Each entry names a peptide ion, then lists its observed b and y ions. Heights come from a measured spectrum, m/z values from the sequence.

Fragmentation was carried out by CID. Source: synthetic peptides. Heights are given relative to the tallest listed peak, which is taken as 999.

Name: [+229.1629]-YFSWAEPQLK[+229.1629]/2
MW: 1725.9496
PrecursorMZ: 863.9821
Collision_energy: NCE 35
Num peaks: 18
376.28 210 y1
393.23 170 b1
489.36 100 y2
540.30 150 b2
617.42 30 y3
627.33 170 b3
714.47 999 y4
813.41 200 b4
843.51 160 y5
884.45 210 b5
914.55 220 y6
1013.49 699 b6
1100.63 110 y7
1110.55 10 b7
1187.66 130 y8
1238.60 50 b8
1334.73 120 y9
1351.69 70 b9

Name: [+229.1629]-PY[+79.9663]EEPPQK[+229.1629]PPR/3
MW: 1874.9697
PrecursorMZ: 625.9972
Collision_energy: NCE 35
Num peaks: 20
363.74 40 y4^2+
369.22 100 y3
427.77 10 y5^2+
476.30 80 y6^2+
524.83 999 y7^2+
570.25 30 b2
589.35 60 y8^2+
653.87 10 y9^2+
699.30 90 b3
726.48 20 y4
754.38 270 b8^2+
775.38 30 y10^2+
802.91 30 b9^2+
828.34 599 b4
851.44 340 b10^2+
854.54 10 y5
925.39 10 b5
951.59 20 y6
1048.65 40 y7
1150.50 10 b7

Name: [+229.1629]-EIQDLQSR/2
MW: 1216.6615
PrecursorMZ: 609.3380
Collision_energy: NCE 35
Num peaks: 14
175.12 10 y1
262.15 10 y2
359.21 130 b1
373.69 10 y6^2+
390.21 10 y3
472.30 80 b2
503.29 909 y4
618.32 40 y5
715.38 999 b4
746.38 60 y6
828.47 110 b5
859.46 130 y7
956.53 100 b6
1043.56 50 b7